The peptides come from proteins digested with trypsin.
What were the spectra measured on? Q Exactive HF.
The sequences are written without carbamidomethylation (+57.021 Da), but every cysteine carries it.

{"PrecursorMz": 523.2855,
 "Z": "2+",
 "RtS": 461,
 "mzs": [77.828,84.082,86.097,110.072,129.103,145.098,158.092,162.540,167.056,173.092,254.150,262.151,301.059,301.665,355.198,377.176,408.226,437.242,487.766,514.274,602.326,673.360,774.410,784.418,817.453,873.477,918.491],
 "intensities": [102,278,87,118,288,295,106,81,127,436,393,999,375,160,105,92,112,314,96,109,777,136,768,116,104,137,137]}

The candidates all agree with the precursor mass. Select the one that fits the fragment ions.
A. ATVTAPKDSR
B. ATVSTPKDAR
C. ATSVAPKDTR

Select A (ATVTAPKDSR).

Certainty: 99%
Fragment annotation: 262.151 (y2), 377.176 (y3), 602.326 (y5), 301.665 (y5++), 673.360 (y6), 774.410 (y7), 873.477 (y8), 437.242 (y8++), 487.766 (y9++), 173.092 (b2), 784.418 (b8), 158.092 (y1-NH3), 254.150 (b3-H2O), 355.198 (b4-H2O), 145.098 (a2), 514.274 (precursor-H2O++), 84.082 (imm. K-NH3)